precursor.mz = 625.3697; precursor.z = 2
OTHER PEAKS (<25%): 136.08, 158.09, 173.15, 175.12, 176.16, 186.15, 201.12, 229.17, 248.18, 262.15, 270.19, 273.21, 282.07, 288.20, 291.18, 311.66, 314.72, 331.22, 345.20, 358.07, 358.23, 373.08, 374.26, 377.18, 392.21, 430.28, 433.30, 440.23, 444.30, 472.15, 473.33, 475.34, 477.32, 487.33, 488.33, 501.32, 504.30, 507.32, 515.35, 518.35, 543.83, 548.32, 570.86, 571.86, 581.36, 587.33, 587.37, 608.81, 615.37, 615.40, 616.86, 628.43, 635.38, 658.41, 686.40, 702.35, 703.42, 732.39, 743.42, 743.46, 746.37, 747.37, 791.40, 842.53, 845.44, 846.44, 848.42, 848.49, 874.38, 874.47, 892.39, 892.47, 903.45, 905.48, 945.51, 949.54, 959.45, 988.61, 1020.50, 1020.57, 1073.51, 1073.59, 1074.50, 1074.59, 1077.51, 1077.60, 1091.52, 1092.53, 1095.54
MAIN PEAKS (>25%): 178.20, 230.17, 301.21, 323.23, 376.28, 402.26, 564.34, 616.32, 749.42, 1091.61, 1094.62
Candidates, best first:
- (tmt)-ATVNAGMK(tmt) [0.99]
Modified residues: a TMT 6/10/11-plex tag on the N-terminus and a TMT 6/10/11-plex tag on K8 | Calculated monoisotopic mass: 1248.7266 Da | Precursor mass error: -1.4 ppm | Share of listed intensity explained: 41% | Bonds covered: 7 of 7 | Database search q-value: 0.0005 | Species: Mus musculus | Observed mass: 1248.725 Da | Residues whose order the peaks leave open: none
Fragment ions: 230.17 = whole tag; 273.21 = a1; 301.21 = b1; 374.26 = a2; 376.28 = y1; 402.26 = b2; 473.33 = a3; 501.32 = b3; 507.32 = y2; 564.34 = y3; 587.37 = a4; 615.37 = b4; 616.86 = precursor-NH3++; 635.38 = y4; 658.41 = a5; 686.40 = b5; 732.39 = y5-NH3; 743.42 = b6; 749.42 = y5; 848.49 = y6; 874.47 = b7; 949.54 = y7

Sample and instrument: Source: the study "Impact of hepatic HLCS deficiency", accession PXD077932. Derived from Mus musculus. Cleaved with trypsin. Acquisition details: instrument Orbitrap Fusion Lumos, fragmentation HCD.